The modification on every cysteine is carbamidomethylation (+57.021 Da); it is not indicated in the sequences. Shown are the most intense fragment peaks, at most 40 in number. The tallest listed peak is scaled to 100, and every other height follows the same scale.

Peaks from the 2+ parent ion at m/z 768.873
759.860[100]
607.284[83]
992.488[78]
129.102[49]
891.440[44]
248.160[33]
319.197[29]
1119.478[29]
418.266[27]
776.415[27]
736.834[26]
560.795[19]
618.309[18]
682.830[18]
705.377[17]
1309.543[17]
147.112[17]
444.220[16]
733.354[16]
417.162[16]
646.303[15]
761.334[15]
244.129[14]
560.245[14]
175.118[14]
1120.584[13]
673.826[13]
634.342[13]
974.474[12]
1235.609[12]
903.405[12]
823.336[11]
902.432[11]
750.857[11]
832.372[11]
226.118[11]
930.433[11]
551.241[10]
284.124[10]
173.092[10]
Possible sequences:
* ATEDKTDAATDVATK, 99%
Mods: none
Explained intensity: 77%
Termini: one end was not made by the enzyme
Peak identities: 129.102 [y1-H2O] | 147.112 [y1] | 173.092 [b2] | 244.129 [internal-DK] | 248.160 [y2] | 284.124 [b3-H2O] | 319.197 [y3] | 417.162 [b4] | 418.266 [y4] | 551.241 [b11-H2O++] | 560.245 [b11++] | 560.795 [y11++] | 618.309 [y12++] | 634.342 [y6] | 646.303 [b6] | 673.826 [y13-H2O++] | 682.830 [y13++] | 705.377 [y7] | 733.354 [y14++] | 759.860 [precursor-H2O++] | 761.334 [b7] | 776.415 [y8] | 832.372 [b8] | 891.440 [y9] | 903.405 [b9] | 974.474 [y10-H2O] | 992.488 [y10] | 1119.478 [b11] | 1120.584 [y11] | 1235.609 [y12]

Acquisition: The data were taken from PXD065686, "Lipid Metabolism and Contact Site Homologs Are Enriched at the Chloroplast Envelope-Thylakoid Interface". Sample source (organism): Lathyrus oleraceus. Recorded for this sample: material: chloroplast membrane fraction; extract: sucrose gradient membrane fraction, in-gel tryptic digest. Protein digestion was performed with trypsin. The instrument used was Orbitrap Eclipse.